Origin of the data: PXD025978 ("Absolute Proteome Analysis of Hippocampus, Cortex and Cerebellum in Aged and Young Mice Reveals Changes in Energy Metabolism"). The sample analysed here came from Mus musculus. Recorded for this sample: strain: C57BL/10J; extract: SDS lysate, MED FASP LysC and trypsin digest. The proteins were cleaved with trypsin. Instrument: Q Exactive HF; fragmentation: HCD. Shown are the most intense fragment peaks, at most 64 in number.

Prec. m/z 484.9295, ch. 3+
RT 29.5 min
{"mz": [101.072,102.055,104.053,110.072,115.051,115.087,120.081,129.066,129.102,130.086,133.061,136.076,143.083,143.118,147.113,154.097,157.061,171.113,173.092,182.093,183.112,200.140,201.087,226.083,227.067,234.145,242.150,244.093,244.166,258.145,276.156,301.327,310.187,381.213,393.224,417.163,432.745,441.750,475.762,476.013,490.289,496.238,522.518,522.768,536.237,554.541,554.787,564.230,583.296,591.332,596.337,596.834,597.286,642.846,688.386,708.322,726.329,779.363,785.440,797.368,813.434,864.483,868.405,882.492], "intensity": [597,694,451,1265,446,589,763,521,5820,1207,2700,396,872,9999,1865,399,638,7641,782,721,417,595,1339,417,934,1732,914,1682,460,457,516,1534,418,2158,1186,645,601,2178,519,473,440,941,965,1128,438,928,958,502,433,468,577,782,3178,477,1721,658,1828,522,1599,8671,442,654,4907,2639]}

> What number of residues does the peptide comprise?
A total of 13 residues.

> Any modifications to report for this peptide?
None.

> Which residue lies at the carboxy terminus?
Lysine (K)

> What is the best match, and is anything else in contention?
DQQAKPPPTTLEK 0.99

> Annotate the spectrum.
101.072 → imm. Q
102.055 → imm. E
129.102 → y1-H2O
130.086 → y1-NH3
147.113 → y1
226.083 → b2-H2O
227.067 → b2-NH3
244.093 → b2
258.145 → y2-H2O
276.156 → y2
393.224 → y7++
432.745 → y8-H2O++
441.750 → y8++
490.289 → y4
591.332 → y5
596.337 → y11-H2O++
596.834 → y11-NH3++
688.386 → y6
785.440 → y7
864.483 → y8-H2O
882.492 → y8

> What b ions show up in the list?
b2.

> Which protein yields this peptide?
Zinc transporter ZIP12 (Slc39a12, Q5FWH7), residues 354 to 366.